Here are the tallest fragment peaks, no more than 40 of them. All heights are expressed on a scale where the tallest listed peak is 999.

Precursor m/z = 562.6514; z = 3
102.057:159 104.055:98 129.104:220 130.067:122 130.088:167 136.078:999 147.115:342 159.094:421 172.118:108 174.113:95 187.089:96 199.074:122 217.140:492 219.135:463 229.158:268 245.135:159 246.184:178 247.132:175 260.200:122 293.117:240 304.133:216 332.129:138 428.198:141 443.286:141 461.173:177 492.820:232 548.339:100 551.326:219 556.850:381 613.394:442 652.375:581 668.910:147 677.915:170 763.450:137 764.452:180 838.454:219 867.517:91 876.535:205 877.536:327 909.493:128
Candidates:
1) [Glu->pyro-Glu]-EGYELQVSRPSVIVK (more likely than not, 75%)
2) something else (less likely, 25%)
Ions assigned:
* 147.115 = y1
* 246.184 = y2
* 443.286 = y8++
* 492.820 = y9++
* 556.850 = y10++
* 613.394 = y11++
* 677.915 = y12++
* 332.129 = b3
* 461.173 = b4
* 129.104 = y1-H2O
* 130.088 = y1-NH3
* 229.158 = y2-NH3
* 548.339 = y10-NH3++
* 668.910 = y12-H2O++
* 304.133 = a3
* 293.117 = internal YE
* 102.057 = immonium E
* 136.078 = immonium Y

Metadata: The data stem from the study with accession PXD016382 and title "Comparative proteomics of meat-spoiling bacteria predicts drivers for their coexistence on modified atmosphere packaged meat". The sample: material: bacterial cells; medium: meat simulation medium; time: exponential growth phase. Peptides were generated by digestion with trypsin. The peptide ions were fragmented by HCD; the mass spectrometer was Q Exactive HF-X.